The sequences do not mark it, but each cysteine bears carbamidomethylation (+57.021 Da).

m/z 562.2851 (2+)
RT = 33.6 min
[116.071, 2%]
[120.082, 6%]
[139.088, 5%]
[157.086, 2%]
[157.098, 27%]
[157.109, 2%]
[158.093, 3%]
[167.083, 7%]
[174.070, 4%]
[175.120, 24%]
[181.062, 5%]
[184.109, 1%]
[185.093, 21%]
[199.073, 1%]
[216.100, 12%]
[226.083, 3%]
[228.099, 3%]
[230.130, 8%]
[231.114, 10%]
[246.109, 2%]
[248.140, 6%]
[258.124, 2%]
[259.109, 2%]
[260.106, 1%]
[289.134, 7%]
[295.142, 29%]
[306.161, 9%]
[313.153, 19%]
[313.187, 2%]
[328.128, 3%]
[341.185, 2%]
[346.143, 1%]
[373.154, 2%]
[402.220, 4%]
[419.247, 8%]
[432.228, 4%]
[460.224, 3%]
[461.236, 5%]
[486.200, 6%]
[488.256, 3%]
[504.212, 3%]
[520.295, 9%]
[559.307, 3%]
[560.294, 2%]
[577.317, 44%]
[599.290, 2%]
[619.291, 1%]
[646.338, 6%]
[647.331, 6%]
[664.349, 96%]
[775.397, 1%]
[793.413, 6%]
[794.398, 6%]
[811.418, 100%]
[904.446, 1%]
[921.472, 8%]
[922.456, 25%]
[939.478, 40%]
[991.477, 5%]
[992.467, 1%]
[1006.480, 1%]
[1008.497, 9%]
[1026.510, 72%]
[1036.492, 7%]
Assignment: PSQFSGTLMR
Posterior probability: 0.99
Modifications: none | Explained intensity: 87% | Backbone bonds with an ion: 9 of 9 | Source protein: Protein phosphatase PTC7 homolog (PPTC7, Q8NI37) | Organism: Homo sapiens | Neutral mass: 1122.556 Da | Order taken from the database: none
Ion assignments: 811.418 is y7, 664.349 is y6, 1026.510 is y9, 577.317 is y5, 939.478 is y8, 295.142 is b3-H2O, 157.098 is a2, 922.456 is y8-NH3, 175.120 is y1, 185.093 is b2, 313.153 is b3, 216.100 is SQ internal, 306.161 is y2, 1008.497 is y9-H2O, 520.295 is y4, 419.247 is y3, 921.472 is y8-H2O, 167.083 is b2-H2O, 289.134 is y2-NH3, 120.082 is Imm-F, 646.338 is y6-H2O, 793.413 is y7-H2O, 794.398 is y7-NH3, 461.236 is y8-H2O^2, 402.220 is y3-NH3, 432.228 is a4, 228.099 is SGT-H2O internal, 158.093 is y1-NH3, 559.307 is y5-H2O, 460.224 is b4, 157.109 is y1-H2O, 246.109 is SGT internal, 560.294 is y5-NH3

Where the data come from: This sample is of Homo sapiens origin. Note that fragmentation was by HCD.